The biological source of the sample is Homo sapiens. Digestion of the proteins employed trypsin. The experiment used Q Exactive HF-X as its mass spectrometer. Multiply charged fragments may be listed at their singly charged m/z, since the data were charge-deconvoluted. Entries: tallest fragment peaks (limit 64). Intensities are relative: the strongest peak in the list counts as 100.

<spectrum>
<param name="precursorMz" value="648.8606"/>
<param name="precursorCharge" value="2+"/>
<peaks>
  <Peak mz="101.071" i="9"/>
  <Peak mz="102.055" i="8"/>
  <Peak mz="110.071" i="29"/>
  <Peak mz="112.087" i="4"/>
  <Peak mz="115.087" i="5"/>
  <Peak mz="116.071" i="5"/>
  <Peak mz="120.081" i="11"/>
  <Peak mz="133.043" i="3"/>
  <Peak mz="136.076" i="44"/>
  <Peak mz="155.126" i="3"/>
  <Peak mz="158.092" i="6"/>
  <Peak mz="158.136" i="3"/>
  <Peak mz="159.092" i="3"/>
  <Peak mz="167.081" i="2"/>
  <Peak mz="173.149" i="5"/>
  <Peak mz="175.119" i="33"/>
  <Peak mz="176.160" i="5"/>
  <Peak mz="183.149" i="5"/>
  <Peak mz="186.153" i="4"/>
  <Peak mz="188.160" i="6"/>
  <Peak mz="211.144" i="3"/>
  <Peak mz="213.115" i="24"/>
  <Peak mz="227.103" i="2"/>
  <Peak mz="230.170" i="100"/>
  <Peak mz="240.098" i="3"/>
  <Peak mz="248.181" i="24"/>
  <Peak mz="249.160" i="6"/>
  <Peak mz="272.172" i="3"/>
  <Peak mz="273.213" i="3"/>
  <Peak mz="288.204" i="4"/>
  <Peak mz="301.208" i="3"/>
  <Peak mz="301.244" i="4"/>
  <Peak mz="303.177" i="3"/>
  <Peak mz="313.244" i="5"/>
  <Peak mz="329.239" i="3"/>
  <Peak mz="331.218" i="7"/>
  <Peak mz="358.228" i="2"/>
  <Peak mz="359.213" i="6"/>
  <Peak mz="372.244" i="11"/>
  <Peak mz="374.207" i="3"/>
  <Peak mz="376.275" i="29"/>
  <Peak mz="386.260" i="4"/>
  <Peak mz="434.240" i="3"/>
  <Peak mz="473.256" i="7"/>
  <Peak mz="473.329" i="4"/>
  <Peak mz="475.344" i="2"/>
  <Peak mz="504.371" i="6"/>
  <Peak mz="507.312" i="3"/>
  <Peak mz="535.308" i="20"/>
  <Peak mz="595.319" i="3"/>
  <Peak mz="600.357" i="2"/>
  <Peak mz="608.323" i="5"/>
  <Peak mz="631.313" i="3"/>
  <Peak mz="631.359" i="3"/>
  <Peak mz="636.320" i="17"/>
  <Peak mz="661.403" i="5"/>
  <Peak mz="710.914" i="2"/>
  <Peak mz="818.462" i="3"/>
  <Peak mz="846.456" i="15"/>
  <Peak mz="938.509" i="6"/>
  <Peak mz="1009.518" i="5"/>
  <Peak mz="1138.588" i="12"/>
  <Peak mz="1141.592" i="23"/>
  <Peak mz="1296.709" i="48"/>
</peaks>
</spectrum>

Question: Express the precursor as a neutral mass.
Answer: That works out to 1295.707 Da: (m/z − 1.00728) × 2.

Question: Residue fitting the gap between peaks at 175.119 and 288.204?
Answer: The distance between the peaks is 113.085, which fits the residue mass of leucine or isoleucine (L/I), 113.084.

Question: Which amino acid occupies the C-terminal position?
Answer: That is arginine (R).

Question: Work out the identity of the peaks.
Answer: 102.055 -> Imm-E | 112.087 -> Imm-R-NH3 | 136.076 -> Imm-Y | 158.092 -> y1-NH3 | 175.119 -> y1 | 230.170 -> intact tag | 288.204 -> y2 | 331.218 -> a1 | 359.213 -> b1 | 374.207 -> internal-YPL | 434.240 -> y3-NH3 | 473.256 -> b2 | 608.323 -> a3 | 636.320 -> b3 | 661.403 -> y5 | 818.462 -> a5 | 846.456 -> b5 | 938.509 -> y7 | 1009.518 -> b6 | 1296.709 -> precursor

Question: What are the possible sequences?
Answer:
  [TMT6plex]-ENYPLYIR (firm, 99%)

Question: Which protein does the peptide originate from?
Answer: Trafficking protein particle complex subunit 2-like protein (TRAPPC2L, Q9UL33), residues 11 to 18.

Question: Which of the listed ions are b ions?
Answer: b1, b2, b3, b5 and b6.

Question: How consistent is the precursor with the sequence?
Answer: The deviation from the calculated m/z of 648.8611 is -0.8 ppm.

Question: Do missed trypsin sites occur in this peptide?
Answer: None.